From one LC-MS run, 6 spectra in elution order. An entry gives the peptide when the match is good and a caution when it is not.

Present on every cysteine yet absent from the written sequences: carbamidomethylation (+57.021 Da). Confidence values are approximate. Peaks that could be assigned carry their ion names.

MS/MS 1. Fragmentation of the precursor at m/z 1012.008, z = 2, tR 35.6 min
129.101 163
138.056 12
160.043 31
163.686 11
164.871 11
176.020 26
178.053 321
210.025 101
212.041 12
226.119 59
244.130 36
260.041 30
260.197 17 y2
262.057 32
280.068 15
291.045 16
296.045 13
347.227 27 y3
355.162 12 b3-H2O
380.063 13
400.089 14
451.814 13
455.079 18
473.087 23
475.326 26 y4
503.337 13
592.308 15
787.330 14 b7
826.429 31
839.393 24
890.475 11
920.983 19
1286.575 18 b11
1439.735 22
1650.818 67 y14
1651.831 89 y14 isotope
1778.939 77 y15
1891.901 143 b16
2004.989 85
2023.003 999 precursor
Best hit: (+42.01)-SDKPDMAEIEKFDKSKL (fairly high)
Observed mass: 2022.001 Da | Order not fixed by the main ion series: S1-D2, P4-A7, E8-K11, F12-D13

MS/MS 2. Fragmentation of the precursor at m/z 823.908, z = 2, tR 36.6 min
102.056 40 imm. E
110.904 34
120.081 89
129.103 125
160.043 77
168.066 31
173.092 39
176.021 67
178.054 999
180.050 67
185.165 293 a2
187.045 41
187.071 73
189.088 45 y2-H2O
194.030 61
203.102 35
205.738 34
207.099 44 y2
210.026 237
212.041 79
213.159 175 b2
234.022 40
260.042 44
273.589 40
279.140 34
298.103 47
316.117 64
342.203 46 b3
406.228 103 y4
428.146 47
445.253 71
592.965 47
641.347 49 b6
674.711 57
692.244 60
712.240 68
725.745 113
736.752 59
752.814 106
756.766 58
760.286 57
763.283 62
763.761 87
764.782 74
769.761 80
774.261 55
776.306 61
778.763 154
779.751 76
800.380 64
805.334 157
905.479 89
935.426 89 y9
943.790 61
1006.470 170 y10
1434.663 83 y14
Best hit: LVEGEIAEEAAEKATS (fairly high)
Observed mass: 1645.801 Da | Order not fixed by the main ion series: L1-V2, G4-I6, E8-E12, K13-A14, T15-S16

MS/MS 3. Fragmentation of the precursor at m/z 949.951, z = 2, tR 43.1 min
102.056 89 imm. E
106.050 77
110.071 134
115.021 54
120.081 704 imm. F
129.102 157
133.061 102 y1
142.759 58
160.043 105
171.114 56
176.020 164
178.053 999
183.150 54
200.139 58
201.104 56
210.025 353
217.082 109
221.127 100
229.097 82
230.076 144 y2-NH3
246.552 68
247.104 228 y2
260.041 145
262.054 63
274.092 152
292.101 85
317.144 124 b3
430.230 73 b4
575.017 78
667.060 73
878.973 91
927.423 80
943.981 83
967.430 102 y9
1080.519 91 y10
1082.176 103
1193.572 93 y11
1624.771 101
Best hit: TTNIM(+15.99)EILRGDFSSANN (fairly high)
Observed mass: 1897.887 Da | Order not fixed by the main ion series: T1-N3, M5-E6, R9-A15

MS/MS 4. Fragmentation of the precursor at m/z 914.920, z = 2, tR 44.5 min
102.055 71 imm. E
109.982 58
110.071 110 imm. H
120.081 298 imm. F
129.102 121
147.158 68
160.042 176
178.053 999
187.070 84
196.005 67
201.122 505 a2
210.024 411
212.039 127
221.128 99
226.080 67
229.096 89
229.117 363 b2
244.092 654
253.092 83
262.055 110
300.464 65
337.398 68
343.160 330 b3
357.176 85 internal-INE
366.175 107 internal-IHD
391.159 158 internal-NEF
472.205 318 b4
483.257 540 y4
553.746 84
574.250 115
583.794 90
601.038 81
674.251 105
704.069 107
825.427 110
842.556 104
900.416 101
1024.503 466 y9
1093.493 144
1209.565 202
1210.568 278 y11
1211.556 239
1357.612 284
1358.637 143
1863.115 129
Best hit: DINEFGEAENNIHDLV (fairly high)
Observed mass: 1827.825 Da | Order not fixed by the main ion series: D1-I2, G6-E7, A8-I12, H13-V16

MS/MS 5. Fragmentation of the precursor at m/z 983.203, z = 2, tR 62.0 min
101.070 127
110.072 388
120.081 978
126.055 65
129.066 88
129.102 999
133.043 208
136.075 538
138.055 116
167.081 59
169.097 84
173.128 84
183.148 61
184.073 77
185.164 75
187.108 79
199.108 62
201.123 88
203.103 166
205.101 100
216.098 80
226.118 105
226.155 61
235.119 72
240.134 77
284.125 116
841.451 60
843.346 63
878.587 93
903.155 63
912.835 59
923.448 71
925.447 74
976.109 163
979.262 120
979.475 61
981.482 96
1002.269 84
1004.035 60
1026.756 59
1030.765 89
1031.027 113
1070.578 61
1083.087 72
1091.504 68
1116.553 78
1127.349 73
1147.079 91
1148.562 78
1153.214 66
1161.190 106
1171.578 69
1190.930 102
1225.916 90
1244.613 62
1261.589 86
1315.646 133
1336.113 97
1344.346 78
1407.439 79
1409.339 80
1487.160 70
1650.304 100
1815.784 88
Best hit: no confident match
Observed mass: 1964.391 Da

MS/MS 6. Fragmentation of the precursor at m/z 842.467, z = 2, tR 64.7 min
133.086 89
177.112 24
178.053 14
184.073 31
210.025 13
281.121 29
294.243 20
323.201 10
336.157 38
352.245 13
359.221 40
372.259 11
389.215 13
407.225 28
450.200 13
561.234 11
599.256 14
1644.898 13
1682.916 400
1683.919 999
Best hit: unassigned
Observed mass: 1682.919 Da

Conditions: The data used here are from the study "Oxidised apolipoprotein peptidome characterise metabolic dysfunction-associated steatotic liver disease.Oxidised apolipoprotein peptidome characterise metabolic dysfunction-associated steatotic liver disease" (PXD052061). In terms of species, the sample is from Homo sapiens. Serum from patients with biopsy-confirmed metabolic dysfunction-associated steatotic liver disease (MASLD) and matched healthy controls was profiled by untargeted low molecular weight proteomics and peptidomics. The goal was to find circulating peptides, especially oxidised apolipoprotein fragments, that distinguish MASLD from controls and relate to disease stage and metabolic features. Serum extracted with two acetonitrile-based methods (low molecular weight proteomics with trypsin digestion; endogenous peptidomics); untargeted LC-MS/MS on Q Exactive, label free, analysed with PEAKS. Recorded for this sample: material: serum. Protease digestion: not performed. Instrument used: Q Exactive.